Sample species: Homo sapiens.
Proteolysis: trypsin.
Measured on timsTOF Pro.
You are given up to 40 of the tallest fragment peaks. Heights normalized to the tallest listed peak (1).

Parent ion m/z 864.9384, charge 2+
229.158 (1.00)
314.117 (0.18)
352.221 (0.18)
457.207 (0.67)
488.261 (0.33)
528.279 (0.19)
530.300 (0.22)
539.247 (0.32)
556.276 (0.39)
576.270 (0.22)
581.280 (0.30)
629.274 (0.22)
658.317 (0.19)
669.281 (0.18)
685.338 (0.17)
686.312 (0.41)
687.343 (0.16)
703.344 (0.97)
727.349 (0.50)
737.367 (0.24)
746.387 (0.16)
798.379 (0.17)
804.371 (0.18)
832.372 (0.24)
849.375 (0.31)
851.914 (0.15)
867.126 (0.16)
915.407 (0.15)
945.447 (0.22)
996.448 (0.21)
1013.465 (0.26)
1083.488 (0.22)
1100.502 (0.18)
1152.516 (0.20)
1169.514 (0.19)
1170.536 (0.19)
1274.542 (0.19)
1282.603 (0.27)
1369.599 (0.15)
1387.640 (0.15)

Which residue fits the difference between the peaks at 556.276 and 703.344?
The step is 147.068; phenylalanine (F) has residue mass 147.068 and matches it.

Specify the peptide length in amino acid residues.
Its length is 14 residues.

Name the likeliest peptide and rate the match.
NNIDVFYFSC[Propionamide]LIPL 0.99

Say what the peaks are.
229.158 (y2) | 457.207 (b4) | 528.279 (a5) | 539.247 (b5-NH3) | 556.276 (b5) | 685.338 (b6-H2O) | 686.312 (b6-NH3) | 703.344 (b6) | 849.375 (b7-NH3) | 996.448 (b8-NH3) | 1013.465 (b8) | 1083.488 (b9-NH3) | 1100.502 (b9) | 1274.542 (b10) | 1369.599 (b11-H2O) | 1387.640 (b11)

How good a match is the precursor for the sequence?
Calculated m/z: 864.9369; error: +1.7 ppm.

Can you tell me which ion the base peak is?
The m/z 229.158 peak is y2, meaning the last 2 residues (PL), charge 1+.